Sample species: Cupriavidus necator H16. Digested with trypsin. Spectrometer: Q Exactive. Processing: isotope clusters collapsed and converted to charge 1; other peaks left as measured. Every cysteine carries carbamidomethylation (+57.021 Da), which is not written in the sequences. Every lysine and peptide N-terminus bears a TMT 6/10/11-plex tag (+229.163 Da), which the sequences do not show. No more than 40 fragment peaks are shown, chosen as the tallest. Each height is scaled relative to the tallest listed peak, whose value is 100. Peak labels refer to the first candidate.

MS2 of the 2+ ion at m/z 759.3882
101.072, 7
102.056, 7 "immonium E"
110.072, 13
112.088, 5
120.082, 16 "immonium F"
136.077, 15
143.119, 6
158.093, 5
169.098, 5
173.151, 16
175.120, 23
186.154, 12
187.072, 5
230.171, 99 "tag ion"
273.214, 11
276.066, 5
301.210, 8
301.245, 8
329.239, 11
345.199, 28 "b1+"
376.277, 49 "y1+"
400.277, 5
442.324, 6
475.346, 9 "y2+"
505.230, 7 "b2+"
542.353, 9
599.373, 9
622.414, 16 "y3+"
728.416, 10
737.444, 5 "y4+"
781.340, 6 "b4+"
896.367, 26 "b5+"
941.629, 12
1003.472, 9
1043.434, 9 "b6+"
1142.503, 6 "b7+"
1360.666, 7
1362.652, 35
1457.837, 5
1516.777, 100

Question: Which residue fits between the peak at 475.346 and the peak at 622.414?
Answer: It works out to 147.068, which fits phenylalanine (F) (residue mass 147.068).

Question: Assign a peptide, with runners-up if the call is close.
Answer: DCFEDFVK
Confidence: 99%
Alternatives: none close

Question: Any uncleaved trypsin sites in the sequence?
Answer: Zero missed sites.